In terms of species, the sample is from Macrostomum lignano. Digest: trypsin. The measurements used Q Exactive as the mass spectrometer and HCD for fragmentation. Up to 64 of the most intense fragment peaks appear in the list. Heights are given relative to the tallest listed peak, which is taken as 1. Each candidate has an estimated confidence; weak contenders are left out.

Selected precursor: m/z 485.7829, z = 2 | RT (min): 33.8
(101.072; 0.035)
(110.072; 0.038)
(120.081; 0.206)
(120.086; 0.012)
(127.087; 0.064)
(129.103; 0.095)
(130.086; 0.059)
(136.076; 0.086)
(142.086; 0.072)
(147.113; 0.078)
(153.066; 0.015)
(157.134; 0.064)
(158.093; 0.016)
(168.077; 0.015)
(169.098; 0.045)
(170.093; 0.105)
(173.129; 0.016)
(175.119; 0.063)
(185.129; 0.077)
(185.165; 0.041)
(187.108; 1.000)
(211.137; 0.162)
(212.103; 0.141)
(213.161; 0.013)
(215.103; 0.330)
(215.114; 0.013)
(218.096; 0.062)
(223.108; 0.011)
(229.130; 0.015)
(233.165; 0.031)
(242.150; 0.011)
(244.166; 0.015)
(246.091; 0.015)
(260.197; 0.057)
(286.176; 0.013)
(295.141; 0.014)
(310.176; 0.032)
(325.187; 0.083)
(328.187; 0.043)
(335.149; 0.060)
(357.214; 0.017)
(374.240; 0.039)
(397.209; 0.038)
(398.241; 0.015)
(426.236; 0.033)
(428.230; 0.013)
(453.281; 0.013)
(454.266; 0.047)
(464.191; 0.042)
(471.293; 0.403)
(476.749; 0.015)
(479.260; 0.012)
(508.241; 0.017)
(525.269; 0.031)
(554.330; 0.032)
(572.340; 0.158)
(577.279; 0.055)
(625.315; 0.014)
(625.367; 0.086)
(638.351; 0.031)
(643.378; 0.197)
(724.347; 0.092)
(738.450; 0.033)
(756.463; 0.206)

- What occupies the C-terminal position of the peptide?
  Lysine, written K.

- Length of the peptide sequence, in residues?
  It contains 9 residues.

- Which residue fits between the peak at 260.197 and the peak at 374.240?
  Delta = 114.043; match: asparagine (N) (residue mass 114.043).

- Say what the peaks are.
  y1 +K 147.113
y2 +L 260.197
y3 +N 374.240
y4 +P 471.293
y5 +T 572.340
y6 +A 643.378
y7 +L 756.463
b2 +DV 215.103
b3 +L 328.187
y1-H2O 129.103
y1-NH3 130.086
y3-NH3 357.214
y4-H2O 453.281
y4-NH3 454.266
y5-H2O 554.330
y6-H2O 625.367
y7-H2O 738.450
b3-H2O 310.176
a2 187.108
internal LA-CO 157.134
internal LA 185.129
internal VL-CO 185.165
internal PN 212.103
internal VL 213.161
internal LAT 286.176
internal PNL 325.187
internal TPNL 426.236

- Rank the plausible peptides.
  DVLATPNLK - very high, 99%